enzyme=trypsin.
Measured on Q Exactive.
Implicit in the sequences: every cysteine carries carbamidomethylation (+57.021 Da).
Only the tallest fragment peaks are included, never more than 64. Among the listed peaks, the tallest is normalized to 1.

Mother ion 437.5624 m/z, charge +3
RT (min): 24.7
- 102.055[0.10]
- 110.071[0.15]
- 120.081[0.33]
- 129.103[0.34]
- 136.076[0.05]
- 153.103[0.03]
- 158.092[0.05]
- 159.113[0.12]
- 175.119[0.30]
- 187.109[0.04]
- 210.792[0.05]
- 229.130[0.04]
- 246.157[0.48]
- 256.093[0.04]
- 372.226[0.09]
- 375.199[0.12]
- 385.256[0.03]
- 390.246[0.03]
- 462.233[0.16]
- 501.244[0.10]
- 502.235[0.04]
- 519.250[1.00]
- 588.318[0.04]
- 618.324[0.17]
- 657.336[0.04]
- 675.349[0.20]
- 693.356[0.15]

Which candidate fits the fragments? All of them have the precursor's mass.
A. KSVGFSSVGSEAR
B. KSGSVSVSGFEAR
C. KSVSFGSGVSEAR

KSVGFSSVGSEAR, listed as A.

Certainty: high, 99%
Fragment ions: y1+ 175.119; y2+ 246.157; y3+ 375.199; y4+ 462.233; y5+ 519.250; y6+ 618.324; b4+ 372.226; b7+ 693.356; y1-NH3+ 158.092; y2-NH3+ 229.130; y5-H2O+ 501.244; y5-NH3+ 502.235; b6-H2O+ 588.318; b7-H2O+ 675.349; int SV-CO 159.113; int SV 187.109; imm. E 102.055; imm. F 120.081